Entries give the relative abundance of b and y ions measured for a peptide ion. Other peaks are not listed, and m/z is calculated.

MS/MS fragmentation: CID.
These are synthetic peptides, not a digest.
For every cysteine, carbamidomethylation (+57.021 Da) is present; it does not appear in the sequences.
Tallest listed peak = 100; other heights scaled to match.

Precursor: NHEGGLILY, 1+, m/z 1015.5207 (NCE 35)
(381.1517, 6) <b(3)>
(438.1732, 1) <b(4)>
(495.1946, 4) <b(5)>
(608.2787, 32) <b(6)>
(721.3628, 84) <b(7)>
(764.4189, 4) <y(7)>
(834.4468, 100) <b(8)>
(901.4778, 6) <y(8)>

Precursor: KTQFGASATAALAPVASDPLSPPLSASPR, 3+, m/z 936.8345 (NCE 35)
(272.1717, 3) <y(2)>
(359.2037, 8) <y(3)>
(360.6874, 1) <b(7)++>
(412.7349, 20) <y(8)++>
(430.2408, 2) <y(4)>
(456.2509, 2) <y(9)++>
(482.2484, 1) <b(10)++>
(505.2769, 2) <b(4)>
(517.2729, 16) <y(5)>
(561.3193, 18) <y(11)++>
(562.2984, 3) <b(5)>
(574.3090, 3) <b(12)++>
(609.8275, 8) <b(13)++>
(630.3569, 4) <y(6)>
(633.3355, 4) <b(6)>
(658.3539, 3) <b(14)++>
(662.3488, 1) <y(13)++>
(697.8674, 5) <y(14)++>
(707.8881, 3) <b(15)++>
(720.3675, 3) <b(7)>
(727.4097, 9) <y(7)>
(743.4066, 10) <b(16)++>
(747.4016, 1) <y(15)++>
(786.9227, 16) <b(17)++>
(791.4046, 2) <b(8)>
(795.9279, 37) <y(16)++>
(824.4625, 100) <y(8)>
(831.4465, 13) <y(17)++>
(844.4361, 54) <b(18)++>
(892.4523, 4) <b(9)>
(911.4945, 24) <y(9)>
(949.5045, 3) <b(20)++>
(963.4894, 3) <b(10)>
(993.0206, 61) <b(21)++>
(1009.5495, 2) <y(21)++>
(1024.5786, 3) <y(10)>
(1034.5265, 4) <b(11)>
(1041.5470, 3) <b(22)++>
(1090.0734, 5) <b(23)++>
(1121.6313, 49) <y(11)>
(1124.1027, 10) <y(24)++>
(1146.6154, 22) <b(24)++>
(1147.6106, 30) <b(12)>
(1152.6133, 1) <y(25)++>
(1190.1313, 7) <b(25)++>
(1218.6477, 36) <b(13)>
(1225.6499, 35) <b(26)++>
(1226.1476, 14) <y(26)++>
(1236.6583, 10) <y(12)>
(1269.1659, 15) <b(27)++>
(1323.6903, 13) <y(13)>
(1394.7274, 3) <y(14)>
(1414.7689, 2) <b(15)>
(1572.8380, 2) <b(17)>
(1590.8486, 6) <y(16)>
(1687.8650, 9) <b(18)>
(1985.0338, 5) <b(21)>

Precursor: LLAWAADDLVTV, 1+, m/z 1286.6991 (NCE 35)
(484.2918, 1) <b(4)>
(555.3289, 2) <b(5)>
(626.3661, 2) <b(6)>
(732.3774, 1) <y(7)>
(741.3930, 4) <b(7)>
(856.4199, 13) <b(8)>
(969.5040, 29) <b(9)>
(989.4938, 4) <y(9)>
(1060.5310, 1) <y(10)>
(1068.5724, 100) <b(10)>
(1169.6201, 35) <b(11)>

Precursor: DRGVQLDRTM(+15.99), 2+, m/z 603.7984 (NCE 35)
(272.1353, 4) <b(2)>
(423.2020, 16) <y(3)>
(428.2252, 2) <b(4)>
(470.7516, 5) <b(8)++>
(521.2755, 7) <b(9)++>
(538.2290, 5) <y(4)>
(546.2849, 100) <y(9)++>
(556.2838, 4) <b(5)>
(651.3130, 3) <y(5)>
(669.3679, 5) <b(6)>
(779.3716, 4) <y(6)>
(784.3948, 28) <b(7)>
(878.4400, 1) <y(7)>
(935.4615, 7) <y(8)>

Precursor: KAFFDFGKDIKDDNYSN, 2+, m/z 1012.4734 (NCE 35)
(347.2078, 2) <b(3)>
(383.1561, 1) <y(3)>
(494.2762, 7) <b(4)>
(497.1991, 3) <y(4)>
(542.2331, 2) <y(9)++>
(609.3031, 39) <b(5)>
(612.2260, 3) <y(5)>
(634.7913, 2) <y(11)++>
(649.3506, 2) <b(11)++>
(706.8641, 3) <b(12)++>
(708.3255, 2) <y(12)++>
(727.2529, 4) <y(6)>
(756.3715, 13) <b(6)>
(764.3776, 8) <b(13)++>
(765.8390, 4) <y(13)++>
(813.3930, 11) <b(7)>
(821.3990, 16) <b(14)++>
(839.3732, 7) <y(14)++>
(855.3479, 18) <y(7)>
(902.9307, 31) <b(15)++>
(912.9074, 16) <y(15)++>
(941.4880, 21) <b(8)>
(946.4467, 100) <b(16)++>
(948.4260, 28) <y(16)++>
(968.4319, 36) <y(8)>
(1056.5149, 29) <b(9)>
(1083.4589, 13) <y(9)>
(1169.5990, 26) <b(10)>
(1211.5538, 3) <y(10)>
(1268.5753, 9) <y(11)>
(1297.6940, 16) <b(11)>
(1412.7208, 14) <b(12)>
(1415.6438, 31) <y(12)>
(1527.7478, 17) <b(13)>
(1530.6707, 4) <y(13)>
(1677.7391, 4) <y(14)>

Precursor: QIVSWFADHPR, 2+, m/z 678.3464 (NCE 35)
(242.1499, 10) <b(2)>
(272.1717, 70) <y(2)>
(341.2183, 20) <b(3)>
(409.2306, 70) <y(3)>
(464.7249, 20) <y(7)++>
(508.2408, 30) <y(8)++>
(524.2576, 30) <y(4)>
(557.7751, 50) <y(9)++>
(595.2947, 50) <y(5)>
(614.3297, 30) <b(5)>
(742.3631, 100) <y(6)>
(761.3981, 20) <b(6)>
(928.4424, 30) <y(7)>
(947.4622, 40) <b(8)>
(1015.4744, 90) <y(8)>
(1084.5210, 30) <b(9)>
(1114.5428, 80) <y(9)>

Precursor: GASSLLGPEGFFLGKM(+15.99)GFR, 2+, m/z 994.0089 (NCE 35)
(379.2088, 9) <y(3)>
(416.2140, 5) <b(5)>
(526.2442, 9) <y(4)>
(529.2980, 7) <b(6)>
(559.7944, 1) <y(9)++>
(586.3195, 6) <b(7)>
(588.3051, 2) <y(10)++>
(654.3392, 5) <y(5)>
(683.3723, 1) <b(8)>
(701.3528, 14) <y(12)++>
(711.3607, 29) <y(6)>
(729.8635, 62) <y(13)++>
(731.3904, 11) <b(15)++>
(786.4056, 31) <y(14)++>
(804.9081, 2) <b(16)++>
(812.4149, 6) <b(9)>
(824.4447, 20) <y(7)>
(833.4189, 2) <b(17)++>
(842.9476, 7) <y(15)++>
(869.4363, 4) <b(10)>
(886.4636, 17) <y(16)++>
(929.9797, 7) <y(17)++>
(965.4982, 2) <y(18)++>
(971.5131, 34) <y(8)>
(1016.5048, 5) <b(11)>
(1118.5815, 7) <y(9)>
(1163.5731, 5) <b(12)>
(1175.6030, 40) <y(10)>
(1276.6572, 6) <b(13)>
(1304.6456, 2) <y(11)>
(1333.6787, 3) <b(14)>
(1401.6984, 66) <y(12)>
(1458.7198, 100) <y(13)>
(1461.7737, 5) <b(15)>
(1571.8040, 20) <y(14)>
(1608.8091, 2) <b(16)>
(1812.8989, 5) <b(18)>

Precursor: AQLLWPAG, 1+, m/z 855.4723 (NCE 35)
(313.1870, 2) <b(3)>
(426.2711, 5) <b(4)>
(430.2085, 11) <y(4)>
(543.2925, 1) <y(5)>
(612.3504, 100) <b(5)>
(656.3766, 1) <y(6)>
(709.4032, 1) <b(6)>
(780.4403, 7) <b(7)>

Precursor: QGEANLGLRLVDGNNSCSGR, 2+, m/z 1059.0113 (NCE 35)
(851.3425, 100) <y(8)>
(901.9500, 15) <y(17)++>
(966.3694, 4) <y(9)>
(1052.5847, 1) <b(10)>
(1151.6531, 1) <b(11)>
(1178.5219, 4) <y(11)>
(1266.6801, 51) <b(12)>

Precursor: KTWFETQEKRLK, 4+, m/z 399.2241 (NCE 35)
(147.1128, 1) <y(1)>
(230.1499, 4) <b(2)>
(260.1969, 7) <y(2)>
(267.8362, 40) <y(6)+++>
(272.7001, 21) <y(4)++>
(301.5188, 31) <y(7)+++>
(337.2214, 3) <y(5)++>
(344.5330, 3) <y(8)+++>
(346.6738, 3) <b(5)++>
(393.5329, 12) <b(9)+++>
(416.2292, 4) <b(3)>
(451.7745, 100) <y(7)++>
(455.5822, 4) <y(10)+++>
(483.2613, 9) <b(11)+++>
(489.2648, 18) <y(11)+++>
(516.2958, 93) <y(8)++>
(525.7482, 3) <b(8)++>
(563.2977, 15) <b(4)>
(589.7957, 12) <b(9)++>
(692.3402, 4) <b(5)>

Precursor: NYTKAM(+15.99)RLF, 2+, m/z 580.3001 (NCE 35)
(278.1135, 46) <b(2)>
(279.1703, 7) <y(2)>
(379.1612, 25) <b(3)>
(391.2231, 18) <y(6)++>
(435.2714, 16) <y(3)>
(441.2185, 14) <b(7)++>
(441.7469, 96) <y(7)++>
(497.7606, 38) <b(8)++>
(507.2562, 29) <b(4)>
(523.2786, 39) <y(8)++>
(653.3439, 100) <y(5)>
(725.3287, 4) <b(6)>
(781.4389, 46) <y(6)>
(882.4866, 62) <y(7)>
(994.5139, 4) <b(8)>

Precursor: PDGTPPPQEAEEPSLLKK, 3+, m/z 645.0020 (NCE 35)
(213.0870, 2) <b(2)>
(270.1085, 2) <b(3)>
(343.2340, 2) <y(6)++>
(371.1561, 10) <b(4)>
(507.7951, 2) <y(9)++>
(636.3457, 2) <y(11)++>
(685.4607, 8) <y(6)>
(733.3985, 5) <y(13)++>
(781.9249, 100) <y(14)++>
(814.5033, 2) <y(7)>
(832.4487, 2) <y(15)++>
(860.9594, 17) <y(16)++>
(918.4729, 9) <y(17)++>
(919.4156, 3) <b(9)>
(943.5459, 2) <y(8)>
(1014.5830, 1) <y(9)>

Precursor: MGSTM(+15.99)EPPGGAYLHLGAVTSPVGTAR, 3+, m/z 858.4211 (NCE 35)
(600.3464, 5) <y(6)>
(633.3517, 2) <y(13)++>
(653.2269, 5) <b(6)>
(687.3784, 5) <y(7)>
(723.3130, 5) <b(14)++>
(750.2797, 1) <b(7)>
(771.4254, 3) <y(15)++>
(779.8550, 6) <b(15)++>
(788.4261, 10) <y(8)>
(806.9439, 1) <y(16)++>
(808.3658, 3) <b(16)++>
(835.4547, 3) <y(17)++>
(843.8843, 4) <b(17)++>
(847.3325, 5) <b(8)>
(863.9654, 2) <y(18)++>
(887.4945, 5) <y(9)>
(893.4186, 8) <b(18)++>
(904.3539, 1) <b(9)>
(912.4918, 9) <y(19)++>
(943.9424, 2) <b(19)++>
(958.5316, 2) <y(10)>
(961.3754, 100) <b(10)>
(987.4584, 3) <b(20)++>
(1015.5531, 13) <y(11)>
(1025.5394, 11) <y(21)++>
(1032.4125, 1) <b(11)>
(1099.0571, 8) <y(22)++>
(1128.6372, 4) <y(12)>
(1221.6078, 1) <y(25)++>
(1265.6960, 1) <y(13)>
(1308.5599, 1) <b(13)>

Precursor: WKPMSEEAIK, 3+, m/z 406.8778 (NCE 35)
(147.1128, 14) <y(1)>
(158.0944, 10) <b(2)++>
(260.1969, 8) <y(2)>
(272.1411, 2) <b(4)++>
(295.1632, 4) <y(5)++>
(315.1815, 10) <b(2)>
(331.2340, 18) <y(3)>
(338.6792, 14) <y(6)++>
(380.1783, 8) <b(6)++>
(444.6996, 6) <b(7)++>
(452.7259, 25) <y(8)++>
(460.2766, 29) <y(4)>
(480.2182, 6) <b(8)++>
(516.7733, 100) <y(9)++>
(536.7603, 25) <b(9)++>
(543.2748, 4) <b(4)>
(589.3192, 16) <y(5)>
(630.3068, 2) <b(5)>
(676.3512, 20) <y(6)>
(959.4291, 2) <b(8)>